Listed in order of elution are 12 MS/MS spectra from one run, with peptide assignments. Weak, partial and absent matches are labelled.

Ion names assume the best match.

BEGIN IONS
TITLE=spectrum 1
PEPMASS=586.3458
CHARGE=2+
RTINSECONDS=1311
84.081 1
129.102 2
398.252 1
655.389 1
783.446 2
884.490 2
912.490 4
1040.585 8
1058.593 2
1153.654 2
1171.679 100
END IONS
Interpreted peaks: 84.081 is immonium K-NH3, 398.252 is b3, 655.389 is b5, 783.446 is b6, 884.490 is y7-H2O, 912.490 is b7, 1040.585 is b8, 1171.679 is precursor
Likeliest peptide: RLQKEQEKL [90%]
Error: +4.2 ppm
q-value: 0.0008
Observed mass: 1170.677 Da
Order not shown by the fragments: R1-Q3, K4-E5

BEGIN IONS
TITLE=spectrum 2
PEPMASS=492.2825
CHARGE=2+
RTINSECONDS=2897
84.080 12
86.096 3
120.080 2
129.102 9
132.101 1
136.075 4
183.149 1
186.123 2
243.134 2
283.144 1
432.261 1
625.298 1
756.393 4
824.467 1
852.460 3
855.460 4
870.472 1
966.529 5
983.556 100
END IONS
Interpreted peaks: 84.080 is immonium K-NH3, 86.096 is immonium L/I, 120.080 is immonium F, 132.101 is y1, 136.075 is immonium Y, 243.134 is y2-H2O, 756.393 is y6, 824.467 is a7, 852.460 is b7, 855.460 is y7, 983.556 is precursor
Likeliest peptide: KVGKFYEL [90%]
Error: +1.7 ppm
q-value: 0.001
Observed mass: 982.550 Da
Order not shown by the fragments: G3-E7

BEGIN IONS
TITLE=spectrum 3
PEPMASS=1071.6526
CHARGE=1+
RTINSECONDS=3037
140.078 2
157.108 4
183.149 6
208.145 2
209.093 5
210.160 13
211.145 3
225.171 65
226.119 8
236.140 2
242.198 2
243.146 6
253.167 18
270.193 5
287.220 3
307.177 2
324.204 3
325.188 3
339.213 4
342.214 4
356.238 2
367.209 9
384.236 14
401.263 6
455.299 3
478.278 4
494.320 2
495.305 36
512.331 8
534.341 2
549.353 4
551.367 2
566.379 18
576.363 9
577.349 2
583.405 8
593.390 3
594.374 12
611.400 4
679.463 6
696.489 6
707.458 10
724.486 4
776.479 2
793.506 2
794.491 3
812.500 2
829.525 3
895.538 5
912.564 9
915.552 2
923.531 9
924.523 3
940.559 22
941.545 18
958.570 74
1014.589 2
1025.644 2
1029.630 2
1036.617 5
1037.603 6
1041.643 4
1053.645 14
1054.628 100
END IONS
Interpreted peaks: -
Likeliest peptide: unassigned
Observed mass: 1070.645 Da

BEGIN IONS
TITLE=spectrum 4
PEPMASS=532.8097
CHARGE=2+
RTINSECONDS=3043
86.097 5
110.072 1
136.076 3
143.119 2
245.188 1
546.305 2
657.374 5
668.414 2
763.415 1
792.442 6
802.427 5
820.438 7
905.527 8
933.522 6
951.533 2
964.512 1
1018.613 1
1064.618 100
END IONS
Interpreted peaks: 86.097 is immonium L/I, 136.076 is immonium Y, 143.119 is a2, 245.188 is y2, 657.374 is b6, 802.427 is b7-H2O, 820.438 is b7, 933.522 is b8
Likeliest peptide: GLDRSKYLL [90%]
Error: +2.1 ppm
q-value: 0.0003
Observed mass: 1063.605 Da
Order not shown by the fragments: G1-K6

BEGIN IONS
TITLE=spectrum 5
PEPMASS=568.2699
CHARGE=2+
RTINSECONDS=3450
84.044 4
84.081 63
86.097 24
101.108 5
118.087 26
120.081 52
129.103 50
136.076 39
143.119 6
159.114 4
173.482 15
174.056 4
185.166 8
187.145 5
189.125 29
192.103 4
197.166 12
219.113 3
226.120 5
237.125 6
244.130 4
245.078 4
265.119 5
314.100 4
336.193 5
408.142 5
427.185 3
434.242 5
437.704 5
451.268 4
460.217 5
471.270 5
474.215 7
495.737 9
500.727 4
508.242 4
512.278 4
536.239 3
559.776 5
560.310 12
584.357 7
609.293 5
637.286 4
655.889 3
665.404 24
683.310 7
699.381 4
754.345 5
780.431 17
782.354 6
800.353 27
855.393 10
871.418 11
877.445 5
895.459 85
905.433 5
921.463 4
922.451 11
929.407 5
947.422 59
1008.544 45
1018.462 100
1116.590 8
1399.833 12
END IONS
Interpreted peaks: 84.044 is immonium E-H2O, 84.081 is immonium K-NH3, 101.108 is immonium K, 118.087 is y1, 120.081 is immonium F, 136.076 is immonium Y, 189.125 is y2, 219.113 is internal FA, 237.125 is a2, 244.130 is internal KD, 245.078 is internal DE, 265.119 is b2, 336.193 is y3, 408.142 is internal DEY, 474.215 is b7^2, 500.727 is b8-H2O^2, 508.242 is b4, 536.239 is internal KDEY, 609.293 is a5, 637.286 is b5, 800.353 is b6, 871.418 is y7, 929.407 is b7-H2O, 947.422 is b7, 1018.462 is b8
Likeliest peptide: YTKDEYFAV [99%]
Error: +1.7 ppm
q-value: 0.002
Observed mass: 1134.525 Da
Order not shown by the fragments: Y1-T2, K3-D4
Probable second peptide in the scan: KIDDTIRYL (2+, m/z 568.82): 451.268 is y3, 665.404 is y5, 780.431 is y6, 895.459 is y7, 1008.544 is y8

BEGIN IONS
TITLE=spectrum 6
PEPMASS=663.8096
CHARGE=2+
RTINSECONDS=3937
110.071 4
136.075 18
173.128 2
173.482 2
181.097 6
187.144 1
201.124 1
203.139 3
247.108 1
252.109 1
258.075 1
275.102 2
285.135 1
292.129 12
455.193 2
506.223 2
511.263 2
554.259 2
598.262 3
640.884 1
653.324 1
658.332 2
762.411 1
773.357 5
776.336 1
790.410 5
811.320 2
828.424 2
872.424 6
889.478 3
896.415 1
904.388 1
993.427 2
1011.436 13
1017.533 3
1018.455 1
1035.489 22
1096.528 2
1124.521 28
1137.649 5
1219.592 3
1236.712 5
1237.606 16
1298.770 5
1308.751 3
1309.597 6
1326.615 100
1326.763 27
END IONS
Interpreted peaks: 110.071 is immonium H, 136.075 is immonium Y, 275.102 is b2-NH3, 292.129 is b2, 455.193 is b3, 506.223 is internal QYVD, 511.263 is y4, 554.259 is b4, 598.262 is b9^2, 658.332 is y5, 773.357 is y6, 872.424 is y7, 1018.455 is y8-NH3, 1035.489 is y8, 1326.615 is precursor
Likeliest peptide: YQYVDFHNQL [99%]
Error: +0.4 ppm
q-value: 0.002
Observed mass: 1325.605 Da
Order not shown by the fragments: Y1-Q2, H7-Q9

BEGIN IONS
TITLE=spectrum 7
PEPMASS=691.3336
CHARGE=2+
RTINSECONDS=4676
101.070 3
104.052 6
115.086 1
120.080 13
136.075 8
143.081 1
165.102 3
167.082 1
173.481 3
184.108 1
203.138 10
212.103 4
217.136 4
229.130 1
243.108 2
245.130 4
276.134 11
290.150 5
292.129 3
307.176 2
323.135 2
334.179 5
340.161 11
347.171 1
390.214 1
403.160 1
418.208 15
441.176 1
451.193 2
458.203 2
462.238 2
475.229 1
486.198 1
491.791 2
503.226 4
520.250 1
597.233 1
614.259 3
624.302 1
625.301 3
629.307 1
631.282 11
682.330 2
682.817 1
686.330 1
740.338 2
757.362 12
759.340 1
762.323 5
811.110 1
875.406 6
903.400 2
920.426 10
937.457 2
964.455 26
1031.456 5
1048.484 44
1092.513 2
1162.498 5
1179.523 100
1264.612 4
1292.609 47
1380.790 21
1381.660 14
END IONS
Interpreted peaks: 101.070 is immonium Q, 104.052 is immonium M, 115.086 is a2, 120.080 is immonium F, 136.075 is immonium Y, 143.081 is b2, 184.108 is internal PN-CO, 203.138 is y2, 212.103 is internal PN, 217.136 is internal ML-CO, 243.108 is internal NQ, 245.130 is internal ML, 276.134 is internal FQ, 290.150 is b3, 292.129 is internal QY, 334.179 is y3, 340.161 is internal QPN, 347.171 is internal AFQ, 390.214 is a4, 418.208 is b4, 462.238 is y4, 503.226 is internal PNQY, 625.301 is y5, 629.307 is b6, 631.282 is internal PNQYQ, 682.330 is precursor-H2O^2, 682.817 is precursor-NH3^2, 740.338 is b7-NH3, 757.362 is b7, 762.323 is internal PNQYQM, 903.400 is b8-NH3, 920.426 is b8, 964.455 is y8, 1031.456 is b9-NH3, 1048.484 is b9, 1092.513 is y9, 1162.498 is b10-NH3, 1179.523 is b10, 1264.612 is a11, 1292.609 is b11, 1381.660 is precursor
Likeliest peptide: AAFQPNQYQMLA [99%]
Error: +2.2 ppm
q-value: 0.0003
Observed mass: 1380.653 Da
Order not shown by the fragments: P5-N6

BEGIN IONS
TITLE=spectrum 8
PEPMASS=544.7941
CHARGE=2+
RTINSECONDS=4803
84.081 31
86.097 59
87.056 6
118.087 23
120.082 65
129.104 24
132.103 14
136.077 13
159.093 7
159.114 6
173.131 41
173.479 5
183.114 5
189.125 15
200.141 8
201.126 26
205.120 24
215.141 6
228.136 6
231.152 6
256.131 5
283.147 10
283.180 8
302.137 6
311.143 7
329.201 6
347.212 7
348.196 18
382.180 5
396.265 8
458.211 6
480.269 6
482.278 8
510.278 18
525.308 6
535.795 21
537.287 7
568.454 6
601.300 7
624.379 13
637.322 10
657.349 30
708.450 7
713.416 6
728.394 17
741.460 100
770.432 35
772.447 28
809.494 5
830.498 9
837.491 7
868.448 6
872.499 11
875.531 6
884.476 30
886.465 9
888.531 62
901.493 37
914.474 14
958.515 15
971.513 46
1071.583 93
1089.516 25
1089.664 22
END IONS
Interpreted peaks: 84.081 is immonium K-NH3, 86.097 is immonium L/I, 87.056 is immonium N, 118.087 is y1, 120.082 is immonium F, 136.077 is immonium Y, 183.114 is b2-NH3, 200.141 is b2, 205.120 is y2, 302.137 is y3-NH3, 329.201 is b3-H2O, 347.212 is b3, 382.180 is internal AFY, 458.211 is internal FYF, 482.278 is a4, 510.278 is b4, 535.795 is precursor-H2O^2, 657.349 is b5, 770.432 is b6, 884.476 is b7, 971.513 is b8
Likeliest peptide: KAFYFLNSV [99%]
Error: +3.1 ppm
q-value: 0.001
Observed mass: 1087.574 Da
Order not shown by the fragments: K1-A2

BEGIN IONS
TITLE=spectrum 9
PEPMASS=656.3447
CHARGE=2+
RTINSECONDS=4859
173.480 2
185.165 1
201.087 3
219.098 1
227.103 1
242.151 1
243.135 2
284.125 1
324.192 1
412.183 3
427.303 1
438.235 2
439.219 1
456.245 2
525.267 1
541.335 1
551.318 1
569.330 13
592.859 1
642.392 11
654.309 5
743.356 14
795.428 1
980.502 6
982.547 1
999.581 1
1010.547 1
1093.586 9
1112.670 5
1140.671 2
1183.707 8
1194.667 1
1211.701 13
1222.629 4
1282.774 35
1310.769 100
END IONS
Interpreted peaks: 201.087 is y2-H2O, 219.098 is y2, 242.151 is b2, 284.125 is internal PEG, 324.192 is b3-NH3, 412.183 is internal PEGQ, 438.235 is b4-H2O, 439.219 is b4-NH3, 456.245 is b4, 525.267 is internal PEGQL, 541.335 is a5, 551.318 is b5-H2O, 569.330 is b5, 654.309 is internal PEGQLE, 743.356 is y7, 795.428 is b7, 980.502 is b9, 1093.586 is b10, 1222.629 is b11
Likeliest peptide: QLVDIPEGQLEA [99%]
Error: +2.3 ppm
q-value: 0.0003
Observed mass: 1310.675 Da
Order not shown by the fragments: Q1-L2, V3-D4, P6-E7, G8-Q9

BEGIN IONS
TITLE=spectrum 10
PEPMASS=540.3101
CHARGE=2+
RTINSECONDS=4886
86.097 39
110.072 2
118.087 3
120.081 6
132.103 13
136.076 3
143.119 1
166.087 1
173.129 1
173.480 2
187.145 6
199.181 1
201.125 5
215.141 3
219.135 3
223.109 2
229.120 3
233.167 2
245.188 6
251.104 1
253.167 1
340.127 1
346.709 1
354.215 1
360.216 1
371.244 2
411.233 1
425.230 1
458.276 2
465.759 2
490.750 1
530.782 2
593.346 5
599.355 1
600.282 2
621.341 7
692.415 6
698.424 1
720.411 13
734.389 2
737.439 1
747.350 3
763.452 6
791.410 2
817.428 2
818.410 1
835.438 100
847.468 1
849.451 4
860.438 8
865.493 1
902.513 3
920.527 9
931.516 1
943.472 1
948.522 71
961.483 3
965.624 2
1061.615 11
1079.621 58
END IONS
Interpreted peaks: 86.097 is immonium L/I, 132.103 is y1, 136.076 is immonium Y, 187.145 is a2, 201.125 is internal DL-CO, 215.141 is b2, 223.109 is internal SY-CO, 229.120 is internal DL, 245.188 is y2, 251.104 is internal SY, 354.215 is b3-NH3, 360.216 is y3, 371.244 is b3, 458.276 is b4, 465.759 is b8-H2O^2, 593.346 is a5, 621.341 is b5, 692.415 is a6, 720.411 is b6, 817.428 is b7-H2O, 818.410 is b7-NH3, 835.438 is b7, 847.468 is y7-H2O, 865.493 is y7, 920.527 is a8, 948.522 is b8, 1079.621 is precursor
Likeliest peptide: TLRSYVDLL [99%]
Error: +3.1 ppm
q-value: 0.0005
Observed mass: 1078.606 Da
Order not shown by the fragments: T1-L2

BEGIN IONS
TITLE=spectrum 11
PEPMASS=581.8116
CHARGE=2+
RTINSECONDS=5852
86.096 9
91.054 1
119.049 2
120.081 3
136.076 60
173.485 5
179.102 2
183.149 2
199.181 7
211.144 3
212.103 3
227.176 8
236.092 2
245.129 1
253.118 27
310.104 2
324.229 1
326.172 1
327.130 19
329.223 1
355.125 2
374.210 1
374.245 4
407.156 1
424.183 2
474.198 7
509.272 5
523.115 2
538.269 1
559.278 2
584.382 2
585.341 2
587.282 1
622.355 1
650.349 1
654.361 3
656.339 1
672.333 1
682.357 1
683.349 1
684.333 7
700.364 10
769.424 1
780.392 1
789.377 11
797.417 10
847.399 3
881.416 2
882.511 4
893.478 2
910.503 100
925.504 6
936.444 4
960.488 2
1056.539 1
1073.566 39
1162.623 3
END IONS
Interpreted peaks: 86.096 is immonium L/I, 120.081 is immonium F, 136.076 is immonium Y, 183.149 is internal PL-CO, 199.181 is a2, 211.144 is internal PL, 212.103 is internal PN, 227.176 is b2, 245.129 is internal FP, 253.118 is y2, 326.172 is internal DPL, 327.130 is internal PND, 374.210 is internal PLY, 374.245 is b3, 424.183 is internal PNDP, 474.198 is internal FPND, 585.341 is b5, 682.357 is b6-H2O, 700.364 is b6, 769.424 is a7, 780.392 is b7-NH3, 789.377 is y7, 797.417 is b7, 882.511 is a8, 893.478 is b8-NH3, 910.503 is b8, 936.444 is y8, 1056.539 is b9-NH3, 1073.566 is b9
Likeliest peptide: ILFPNDPLYA [99%]
Error: +1.4 ppm
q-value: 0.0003
Observed mass: 1161.609 Da
Order not shown by the fragments: P4-N5

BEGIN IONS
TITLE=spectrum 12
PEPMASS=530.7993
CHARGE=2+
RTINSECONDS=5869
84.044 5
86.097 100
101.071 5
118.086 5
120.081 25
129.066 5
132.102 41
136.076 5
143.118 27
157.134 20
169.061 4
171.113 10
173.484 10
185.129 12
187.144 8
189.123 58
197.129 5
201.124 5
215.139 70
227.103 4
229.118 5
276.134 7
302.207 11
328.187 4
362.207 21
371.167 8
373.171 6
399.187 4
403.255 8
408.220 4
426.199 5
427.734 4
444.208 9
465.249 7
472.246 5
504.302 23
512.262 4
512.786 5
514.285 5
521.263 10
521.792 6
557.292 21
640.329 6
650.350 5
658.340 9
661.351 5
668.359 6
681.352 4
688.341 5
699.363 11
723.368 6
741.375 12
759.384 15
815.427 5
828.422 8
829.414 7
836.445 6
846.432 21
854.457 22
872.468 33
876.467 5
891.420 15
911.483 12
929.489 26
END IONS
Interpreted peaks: 86.097 is immonium L/I, 132.102 is y1, 157.134 is a2, 171.113 is y2-H2O, 185.129 is b2, 187.144 is internal LT-CO, 189.123 is y2, 197.129 is internal LT-H2O, 201.124 is internal DL-CO, 215.139 is internal LT, 229.118 is internal DL, 302.207 is y3, 373.171 is internal LGSD, 403.255 is y4, 426.199 is b5-H2O, 444.208 is b5, 504.302 is y5, 521.792 is precursor-H2O^2, 557.292 is b6, 640.329 is b7-H2O, 658.340 is b7, 741.375 is b8-H2O, 759.384 is b8, 854.457 is b9-H2O, 872.468 is b9, 876.467 is y9, 911.483 is b10-H2O, 929.489 is b10
Likeliest peptide: ALGSDLTTLGL [99%]
Error: +2.7 ppm
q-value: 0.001
Observed mass: 1059.584 Da
Order not shown by the fragments: A1-L2, G3-D5

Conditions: This sample is of Homo sapiens origin. Recorded for this sample: run type: fraction series; strain: SK-N-MC expressing HLA-A*02:01; material: cells; health: Ewing sarcoma; treatment: untreated; extract: HLA class I peptides (bb7.2 immunoprecipitation); fraction: 1. The peptides were not produced by a protease digestion step. For these measurements the instrument was Orbitrap Fusion.